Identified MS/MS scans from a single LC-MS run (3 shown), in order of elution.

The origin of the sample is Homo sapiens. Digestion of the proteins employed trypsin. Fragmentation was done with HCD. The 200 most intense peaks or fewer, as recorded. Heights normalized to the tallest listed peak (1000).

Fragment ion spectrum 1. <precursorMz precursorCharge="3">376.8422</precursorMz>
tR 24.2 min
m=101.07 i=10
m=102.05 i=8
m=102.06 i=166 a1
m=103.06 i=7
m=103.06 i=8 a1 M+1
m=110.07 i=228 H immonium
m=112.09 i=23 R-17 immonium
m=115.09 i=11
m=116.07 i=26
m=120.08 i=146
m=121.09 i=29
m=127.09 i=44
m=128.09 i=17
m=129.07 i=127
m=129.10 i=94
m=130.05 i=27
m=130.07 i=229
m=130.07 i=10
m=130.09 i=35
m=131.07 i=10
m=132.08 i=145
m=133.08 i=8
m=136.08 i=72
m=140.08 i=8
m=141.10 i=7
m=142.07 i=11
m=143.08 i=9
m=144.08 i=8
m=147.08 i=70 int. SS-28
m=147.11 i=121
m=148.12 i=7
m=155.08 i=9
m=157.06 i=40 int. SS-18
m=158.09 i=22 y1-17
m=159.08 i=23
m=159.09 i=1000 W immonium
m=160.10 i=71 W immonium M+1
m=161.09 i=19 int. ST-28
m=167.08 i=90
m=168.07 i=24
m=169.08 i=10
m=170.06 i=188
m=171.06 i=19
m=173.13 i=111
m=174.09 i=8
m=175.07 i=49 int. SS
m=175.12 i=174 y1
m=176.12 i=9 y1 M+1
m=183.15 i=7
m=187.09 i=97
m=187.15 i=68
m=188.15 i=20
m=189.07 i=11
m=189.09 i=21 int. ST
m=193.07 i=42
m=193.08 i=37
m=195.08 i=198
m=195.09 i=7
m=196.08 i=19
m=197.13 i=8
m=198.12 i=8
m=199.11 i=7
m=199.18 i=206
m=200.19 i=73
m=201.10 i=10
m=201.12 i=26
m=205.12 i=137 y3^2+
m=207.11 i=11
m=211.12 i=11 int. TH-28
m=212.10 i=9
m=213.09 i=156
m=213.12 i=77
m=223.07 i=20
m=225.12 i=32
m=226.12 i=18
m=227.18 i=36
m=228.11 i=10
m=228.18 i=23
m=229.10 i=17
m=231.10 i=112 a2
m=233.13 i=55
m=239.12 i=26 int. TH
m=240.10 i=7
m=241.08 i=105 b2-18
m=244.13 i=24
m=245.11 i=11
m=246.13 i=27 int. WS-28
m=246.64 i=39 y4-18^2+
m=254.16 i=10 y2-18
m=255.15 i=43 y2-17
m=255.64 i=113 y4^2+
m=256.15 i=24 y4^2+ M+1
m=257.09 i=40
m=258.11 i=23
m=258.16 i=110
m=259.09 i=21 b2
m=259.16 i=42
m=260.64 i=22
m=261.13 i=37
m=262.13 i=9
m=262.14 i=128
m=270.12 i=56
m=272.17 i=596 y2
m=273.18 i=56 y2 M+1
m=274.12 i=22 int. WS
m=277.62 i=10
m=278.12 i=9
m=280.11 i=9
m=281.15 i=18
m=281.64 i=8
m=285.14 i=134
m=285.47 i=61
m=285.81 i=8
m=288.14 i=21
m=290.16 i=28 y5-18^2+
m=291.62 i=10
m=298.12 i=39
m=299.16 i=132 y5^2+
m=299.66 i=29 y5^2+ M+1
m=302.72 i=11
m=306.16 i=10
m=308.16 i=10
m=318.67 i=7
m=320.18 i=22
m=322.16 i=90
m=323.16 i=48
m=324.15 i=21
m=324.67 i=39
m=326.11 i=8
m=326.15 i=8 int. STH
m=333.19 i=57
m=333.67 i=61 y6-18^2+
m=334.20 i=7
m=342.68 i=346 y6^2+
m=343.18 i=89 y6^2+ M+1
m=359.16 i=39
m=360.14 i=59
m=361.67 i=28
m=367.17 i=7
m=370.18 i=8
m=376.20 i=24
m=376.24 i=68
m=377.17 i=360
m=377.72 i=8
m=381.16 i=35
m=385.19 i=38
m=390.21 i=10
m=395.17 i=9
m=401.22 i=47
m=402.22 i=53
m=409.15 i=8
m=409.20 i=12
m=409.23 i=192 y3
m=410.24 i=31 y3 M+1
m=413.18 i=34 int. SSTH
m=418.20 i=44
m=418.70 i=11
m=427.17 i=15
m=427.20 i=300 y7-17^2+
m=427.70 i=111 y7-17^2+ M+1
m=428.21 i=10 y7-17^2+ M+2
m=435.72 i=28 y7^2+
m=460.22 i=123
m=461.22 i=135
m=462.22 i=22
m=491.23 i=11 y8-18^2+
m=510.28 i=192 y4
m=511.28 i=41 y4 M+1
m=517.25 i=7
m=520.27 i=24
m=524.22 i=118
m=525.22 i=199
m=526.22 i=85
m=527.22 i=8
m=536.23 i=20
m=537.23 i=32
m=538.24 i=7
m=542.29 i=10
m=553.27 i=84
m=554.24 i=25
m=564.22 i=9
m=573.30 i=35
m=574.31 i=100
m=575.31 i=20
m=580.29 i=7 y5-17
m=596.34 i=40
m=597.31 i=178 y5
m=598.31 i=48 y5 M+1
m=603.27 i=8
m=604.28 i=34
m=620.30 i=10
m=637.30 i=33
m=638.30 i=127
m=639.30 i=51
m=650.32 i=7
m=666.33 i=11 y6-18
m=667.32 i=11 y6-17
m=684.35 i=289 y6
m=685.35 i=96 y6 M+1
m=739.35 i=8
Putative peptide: Q[+0.9840]EWSSTHPR 99%
Modifications: deamidation on Q1

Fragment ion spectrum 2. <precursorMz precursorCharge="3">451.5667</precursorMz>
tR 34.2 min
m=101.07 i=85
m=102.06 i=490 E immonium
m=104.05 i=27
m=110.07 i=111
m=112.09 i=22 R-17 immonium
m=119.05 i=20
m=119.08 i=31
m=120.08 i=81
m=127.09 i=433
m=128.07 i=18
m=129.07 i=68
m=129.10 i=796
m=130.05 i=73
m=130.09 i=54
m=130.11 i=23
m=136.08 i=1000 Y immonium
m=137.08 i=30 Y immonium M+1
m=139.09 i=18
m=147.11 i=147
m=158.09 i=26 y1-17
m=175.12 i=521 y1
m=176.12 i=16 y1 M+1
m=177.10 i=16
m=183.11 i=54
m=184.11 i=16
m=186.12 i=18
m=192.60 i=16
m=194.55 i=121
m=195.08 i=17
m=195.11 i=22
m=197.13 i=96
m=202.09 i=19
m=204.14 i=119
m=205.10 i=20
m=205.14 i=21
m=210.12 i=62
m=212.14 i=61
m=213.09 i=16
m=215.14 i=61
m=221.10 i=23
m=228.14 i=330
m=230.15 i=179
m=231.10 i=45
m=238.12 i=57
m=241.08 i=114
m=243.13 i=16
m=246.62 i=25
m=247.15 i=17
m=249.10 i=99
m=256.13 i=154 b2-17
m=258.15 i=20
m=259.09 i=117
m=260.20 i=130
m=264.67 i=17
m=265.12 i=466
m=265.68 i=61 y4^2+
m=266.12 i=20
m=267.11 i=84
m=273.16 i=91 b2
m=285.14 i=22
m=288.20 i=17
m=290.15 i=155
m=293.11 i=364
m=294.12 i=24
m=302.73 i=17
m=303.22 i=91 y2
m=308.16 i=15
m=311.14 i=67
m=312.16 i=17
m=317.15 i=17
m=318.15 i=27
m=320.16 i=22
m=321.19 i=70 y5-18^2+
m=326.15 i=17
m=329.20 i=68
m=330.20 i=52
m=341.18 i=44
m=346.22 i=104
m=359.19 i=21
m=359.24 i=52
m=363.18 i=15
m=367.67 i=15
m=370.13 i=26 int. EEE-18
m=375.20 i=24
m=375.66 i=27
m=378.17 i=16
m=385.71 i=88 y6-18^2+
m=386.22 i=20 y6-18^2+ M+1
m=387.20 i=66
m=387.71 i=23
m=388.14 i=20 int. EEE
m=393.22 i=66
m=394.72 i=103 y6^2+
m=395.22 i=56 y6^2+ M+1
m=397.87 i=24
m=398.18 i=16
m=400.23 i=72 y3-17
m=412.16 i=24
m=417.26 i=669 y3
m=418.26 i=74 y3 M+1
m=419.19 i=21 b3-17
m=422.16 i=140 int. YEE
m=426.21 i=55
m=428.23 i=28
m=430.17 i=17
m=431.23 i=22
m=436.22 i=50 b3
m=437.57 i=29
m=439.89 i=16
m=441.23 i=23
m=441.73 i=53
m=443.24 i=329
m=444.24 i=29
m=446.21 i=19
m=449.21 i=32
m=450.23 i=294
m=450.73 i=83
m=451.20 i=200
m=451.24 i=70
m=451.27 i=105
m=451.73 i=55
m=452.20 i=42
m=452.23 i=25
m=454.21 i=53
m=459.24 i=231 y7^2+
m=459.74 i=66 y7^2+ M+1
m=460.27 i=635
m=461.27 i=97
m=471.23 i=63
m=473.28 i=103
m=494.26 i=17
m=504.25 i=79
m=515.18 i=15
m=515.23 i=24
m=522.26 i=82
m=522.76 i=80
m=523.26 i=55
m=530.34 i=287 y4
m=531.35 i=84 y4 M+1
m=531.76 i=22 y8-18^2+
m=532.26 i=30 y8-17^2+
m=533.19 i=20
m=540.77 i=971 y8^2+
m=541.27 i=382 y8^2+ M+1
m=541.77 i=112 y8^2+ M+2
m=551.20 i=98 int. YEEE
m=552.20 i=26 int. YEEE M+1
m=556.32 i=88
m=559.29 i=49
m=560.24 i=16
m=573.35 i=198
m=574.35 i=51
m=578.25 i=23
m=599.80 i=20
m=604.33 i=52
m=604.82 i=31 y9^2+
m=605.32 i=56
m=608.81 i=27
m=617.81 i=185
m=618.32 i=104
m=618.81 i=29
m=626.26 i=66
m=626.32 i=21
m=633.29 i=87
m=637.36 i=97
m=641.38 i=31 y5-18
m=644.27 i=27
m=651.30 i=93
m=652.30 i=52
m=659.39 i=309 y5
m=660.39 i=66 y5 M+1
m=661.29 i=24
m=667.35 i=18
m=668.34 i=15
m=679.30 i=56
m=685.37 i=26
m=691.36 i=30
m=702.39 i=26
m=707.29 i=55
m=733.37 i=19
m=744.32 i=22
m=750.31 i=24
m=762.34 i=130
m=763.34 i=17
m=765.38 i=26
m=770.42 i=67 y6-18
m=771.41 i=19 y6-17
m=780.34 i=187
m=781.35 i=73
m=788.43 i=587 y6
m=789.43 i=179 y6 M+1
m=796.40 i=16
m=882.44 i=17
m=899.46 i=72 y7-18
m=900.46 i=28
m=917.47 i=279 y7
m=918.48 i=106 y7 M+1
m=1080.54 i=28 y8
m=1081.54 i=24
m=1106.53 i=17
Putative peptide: [+43.0058]-TKYEEEINKR 99%
Modifications: carbamylation on the N-terminus

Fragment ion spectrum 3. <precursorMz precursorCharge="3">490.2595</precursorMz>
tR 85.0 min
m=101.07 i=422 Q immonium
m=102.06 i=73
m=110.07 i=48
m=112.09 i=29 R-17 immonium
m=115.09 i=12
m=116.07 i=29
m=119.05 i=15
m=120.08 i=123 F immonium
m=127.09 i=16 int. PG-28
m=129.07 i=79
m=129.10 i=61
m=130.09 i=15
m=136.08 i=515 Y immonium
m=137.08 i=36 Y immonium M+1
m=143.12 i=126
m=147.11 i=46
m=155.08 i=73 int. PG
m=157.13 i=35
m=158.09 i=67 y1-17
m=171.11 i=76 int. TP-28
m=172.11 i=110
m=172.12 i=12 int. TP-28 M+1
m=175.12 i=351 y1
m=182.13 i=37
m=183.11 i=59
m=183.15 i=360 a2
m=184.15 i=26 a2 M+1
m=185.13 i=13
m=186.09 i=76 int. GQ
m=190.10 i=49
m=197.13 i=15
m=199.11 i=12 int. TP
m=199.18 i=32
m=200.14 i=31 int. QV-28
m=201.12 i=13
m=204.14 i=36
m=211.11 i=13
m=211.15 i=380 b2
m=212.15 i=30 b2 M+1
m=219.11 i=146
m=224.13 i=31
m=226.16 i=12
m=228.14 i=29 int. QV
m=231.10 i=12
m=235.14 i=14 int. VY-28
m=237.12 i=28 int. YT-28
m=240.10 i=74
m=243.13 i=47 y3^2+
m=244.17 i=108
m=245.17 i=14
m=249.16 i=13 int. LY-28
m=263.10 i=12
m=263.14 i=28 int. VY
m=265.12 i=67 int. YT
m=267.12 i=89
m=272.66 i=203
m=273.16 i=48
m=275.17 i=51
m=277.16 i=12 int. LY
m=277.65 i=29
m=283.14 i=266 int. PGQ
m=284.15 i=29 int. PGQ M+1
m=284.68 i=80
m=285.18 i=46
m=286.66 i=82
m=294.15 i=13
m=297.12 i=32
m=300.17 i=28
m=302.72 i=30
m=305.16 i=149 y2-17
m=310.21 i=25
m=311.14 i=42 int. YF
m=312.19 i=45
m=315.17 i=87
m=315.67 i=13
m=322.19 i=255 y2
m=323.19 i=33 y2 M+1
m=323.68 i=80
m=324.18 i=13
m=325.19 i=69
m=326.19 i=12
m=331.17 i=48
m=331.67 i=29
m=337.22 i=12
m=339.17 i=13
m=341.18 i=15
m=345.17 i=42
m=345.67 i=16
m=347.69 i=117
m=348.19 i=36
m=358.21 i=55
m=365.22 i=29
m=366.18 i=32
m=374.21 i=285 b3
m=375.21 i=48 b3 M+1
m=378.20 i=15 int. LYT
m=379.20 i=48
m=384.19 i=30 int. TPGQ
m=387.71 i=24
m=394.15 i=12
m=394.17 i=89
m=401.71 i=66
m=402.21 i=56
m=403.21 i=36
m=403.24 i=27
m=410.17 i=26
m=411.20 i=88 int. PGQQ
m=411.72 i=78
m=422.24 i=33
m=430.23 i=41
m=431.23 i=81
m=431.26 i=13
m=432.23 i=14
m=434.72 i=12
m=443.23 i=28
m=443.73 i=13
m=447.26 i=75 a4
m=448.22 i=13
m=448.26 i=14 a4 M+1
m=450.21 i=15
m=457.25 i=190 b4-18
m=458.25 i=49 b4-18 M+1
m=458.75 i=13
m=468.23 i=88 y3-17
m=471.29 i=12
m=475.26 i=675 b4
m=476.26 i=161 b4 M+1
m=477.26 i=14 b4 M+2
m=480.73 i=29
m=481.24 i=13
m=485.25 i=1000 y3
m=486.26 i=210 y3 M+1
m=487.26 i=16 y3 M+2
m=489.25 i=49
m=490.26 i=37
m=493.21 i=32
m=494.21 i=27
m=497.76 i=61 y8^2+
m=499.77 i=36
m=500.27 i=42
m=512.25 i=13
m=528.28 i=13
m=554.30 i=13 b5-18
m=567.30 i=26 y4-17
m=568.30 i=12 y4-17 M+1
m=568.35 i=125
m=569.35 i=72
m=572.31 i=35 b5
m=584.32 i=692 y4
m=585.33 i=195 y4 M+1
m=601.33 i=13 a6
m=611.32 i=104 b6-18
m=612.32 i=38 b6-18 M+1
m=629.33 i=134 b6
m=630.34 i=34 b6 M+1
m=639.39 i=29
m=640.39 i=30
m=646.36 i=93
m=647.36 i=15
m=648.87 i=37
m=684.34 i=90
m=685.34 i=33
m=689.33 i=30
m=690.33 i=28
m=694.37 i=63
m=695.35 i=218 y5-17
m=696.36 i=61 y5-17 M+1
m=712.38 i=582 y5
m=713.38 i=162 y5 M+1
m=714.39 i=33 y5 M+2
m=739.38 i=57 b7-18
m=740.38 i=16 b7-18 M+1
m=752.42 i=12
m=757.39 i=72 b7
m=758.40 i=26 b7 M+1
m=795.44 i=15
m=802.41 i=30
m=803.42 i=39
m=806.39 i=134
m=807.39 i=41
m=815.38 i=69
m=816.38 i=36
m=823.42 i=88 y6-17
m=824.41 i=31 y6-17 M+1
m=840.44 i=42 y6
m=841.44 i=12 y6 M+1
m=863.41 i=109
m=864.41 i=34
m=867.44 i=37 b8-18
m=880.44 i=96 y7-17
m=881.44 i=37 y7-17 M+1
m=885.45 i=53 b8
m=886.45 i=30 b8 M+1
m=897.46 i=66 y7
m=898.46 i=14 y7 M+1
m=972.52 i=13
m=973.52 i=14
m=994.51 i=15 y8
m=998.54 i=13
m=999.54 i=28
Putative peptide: PLYTPGQQVYFR 99%
Modifications: none